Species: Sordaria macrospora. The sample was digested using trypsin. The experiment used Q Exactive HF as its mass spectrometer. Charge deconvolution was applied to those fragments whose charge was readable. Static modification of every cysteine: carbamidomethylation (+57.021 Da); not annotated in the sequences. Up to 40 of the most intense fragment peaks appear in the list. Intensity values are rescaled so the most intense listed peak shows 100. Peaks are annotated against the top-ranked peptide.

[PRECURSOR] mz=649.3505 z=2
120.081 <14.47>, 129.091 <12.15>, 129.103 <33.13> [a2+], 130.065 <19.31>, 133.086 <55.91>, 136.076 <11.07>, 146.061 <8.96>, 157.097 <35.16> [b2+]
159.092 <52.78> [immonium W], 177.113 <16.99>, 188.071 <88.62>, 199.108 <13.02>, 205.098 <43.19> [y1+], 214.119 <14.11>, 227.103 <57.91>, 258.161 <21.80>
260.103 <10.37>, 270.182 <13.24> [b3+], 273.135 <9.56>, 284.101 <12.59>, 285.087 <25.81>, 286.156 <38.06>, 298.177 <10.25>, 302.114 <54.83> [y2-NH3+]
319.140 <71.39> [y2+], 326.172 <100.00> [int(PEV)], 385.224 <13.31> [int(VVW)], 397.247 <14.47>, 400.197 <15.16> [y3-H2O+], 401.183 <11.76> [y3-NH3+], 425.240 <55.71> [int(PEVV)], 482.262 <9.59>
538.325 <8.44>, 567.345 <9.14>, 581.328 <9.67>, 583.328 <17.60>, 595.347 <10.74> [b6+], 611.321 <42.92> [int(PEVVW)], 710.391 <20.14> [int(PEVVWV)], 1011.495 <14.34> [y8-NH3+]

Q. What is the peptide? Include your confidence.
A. GVLPEVVWVNW - confident